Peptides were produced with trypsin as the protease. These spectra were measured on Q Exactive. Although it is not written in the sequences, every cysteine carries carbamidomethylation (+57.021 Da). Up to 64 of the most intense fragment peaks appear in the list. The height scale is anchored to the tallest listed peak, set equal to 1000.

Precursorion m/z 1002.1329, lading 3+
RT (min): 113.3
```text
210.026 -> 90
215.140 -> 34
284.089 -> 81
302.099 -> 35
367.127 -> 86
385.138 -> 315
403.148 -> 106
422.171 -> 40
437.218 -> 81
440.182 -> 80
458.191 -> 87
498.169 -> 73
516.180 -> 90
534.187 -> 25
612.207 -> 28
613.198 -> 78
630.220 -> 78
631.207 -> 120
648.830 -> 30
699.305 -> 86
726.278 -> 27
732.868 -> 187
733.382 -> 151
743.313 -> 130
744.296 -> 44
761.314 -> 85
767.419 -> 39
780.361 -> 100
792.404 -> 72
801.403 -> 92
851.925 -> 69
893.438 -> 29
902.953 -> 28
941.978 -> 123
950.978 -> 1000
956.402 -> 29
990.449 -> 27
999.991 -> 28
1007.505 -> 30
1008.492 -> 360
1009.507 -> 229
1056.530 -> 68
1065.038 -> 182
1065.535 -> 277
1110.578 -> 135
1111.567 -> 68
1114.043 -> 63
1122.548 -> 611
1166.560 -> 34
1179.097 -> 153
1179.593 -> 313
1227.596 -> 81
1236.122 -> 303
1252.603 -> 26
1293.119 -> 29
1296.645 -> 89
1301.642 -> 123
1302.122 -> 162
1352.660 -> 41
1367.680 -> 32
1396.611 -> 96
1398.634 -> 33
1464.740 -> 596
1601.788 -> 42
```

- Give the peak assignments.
  y17++ 950.978
y20++ 1122.548
y13+ 1464.740
y18++ 1008.492
b4-H2O+ 385.138
y21++ 13C 1179.593
y22++ 1236.122
y19++ 13C 1065.535
y9+ 1009.507
y13++ 732.868
y19++ 1065.038
y21++ 1179.097
y10+ 1110.578
b7-H2O+ 743.313
y23++ 1301.642
y17-H2O++ 941.978
b6-NH3+ 631.207
b4+ 403.148
y14++ 801.403
b5-H2O+ 516.180
y11+ 1296.645
b7+ 761.314
y22-NH3++ 1227.596
PTTH internal 437.218
b3-H2O+ 284.089
b6-H2O+ 630.220
y14-H2O++ 792.404
y15++ 851.925
y19-NH3++ 1056.530
y20-NH3++ 1114.043
b7-NH3+ 744.296
y14+ 1601.788
y6+ 767.419
b3+ 302.099
y12+ 1367.680
y11++ 648.830
y16-H2O++ 893.438
y23-NH3++ 1293.119
y18-NH3++ 999.991
b5+ 534.187

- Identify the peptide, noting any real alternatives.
  EGDTMNLDIDPTTHPAWTGGQHNLLDR (very strong, 99%)

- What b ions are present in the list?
  b3, b4, b5 and b7.